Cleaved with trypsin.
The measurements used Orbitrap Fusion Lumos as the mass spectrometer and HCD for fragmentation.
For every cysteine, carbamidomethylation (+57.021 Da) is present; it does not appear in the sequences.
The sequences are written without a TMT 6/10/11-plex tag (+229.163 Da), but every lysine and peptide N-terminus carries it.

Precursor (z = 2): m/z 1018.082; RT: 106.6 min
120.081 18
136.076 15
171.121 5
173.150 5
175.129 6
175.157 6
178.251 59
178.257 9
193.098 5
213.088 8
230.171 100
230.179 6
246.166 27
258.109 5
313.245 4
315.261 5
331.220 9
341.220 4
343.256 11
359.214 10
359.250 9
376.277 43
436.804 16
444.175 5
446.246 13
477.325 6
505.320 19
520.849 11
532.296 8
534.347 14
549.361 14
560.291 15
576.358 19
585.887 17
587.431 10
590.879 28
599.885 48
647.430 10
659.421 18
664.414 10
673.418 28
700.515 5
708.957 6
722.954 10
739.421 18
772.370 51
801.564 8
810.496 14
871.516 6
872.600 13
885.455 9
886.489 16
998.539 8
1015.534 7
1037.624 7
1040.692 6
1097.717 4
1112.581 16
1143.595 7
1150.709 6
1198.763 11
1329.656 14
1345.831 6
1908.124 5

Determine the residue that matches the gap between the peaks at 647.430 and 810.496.
A gap of 163.066 fits tyrosine (Y), residue mass 163.063.

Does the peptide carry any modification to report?
None to report.

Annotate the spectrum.
ion	m/z
y1 +K	376.277
y2 +T	477.325
y3 +G	534.347
y4 +L	647.430
y5 +Y	810.496
y7 +NI	1037.624
y8 +L	1150.709
b1 +E	359.214
b2 +S	446.246
b3 +N	560.291
b5 +PD	772.370
b6 +I	885.455
b7 +L	998.539
b8 +N	1112.581
y1-17	359.250
a1	331.220
a3	532.296
internal-ILN	341.220
Imm-Y	136.076
cleaved tag	230.171

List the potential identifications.
ESNPDILNIYLGTK
Probability correct: 99%

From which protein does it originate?
Methyl-accepting chemotaxis sensory transducer with Cache sensor (Dhaf_1328, B8G266), residues 96 to 109.

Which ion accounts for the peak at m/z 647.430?
Assignment for m/z 647.430: y4, i.e. the last 4 residues (LGTK), charge 1+.

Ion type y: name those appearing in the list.
y1, y2, y3, y4, y5, y7 and y8.

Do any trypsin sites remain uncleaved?
No missed cleavages.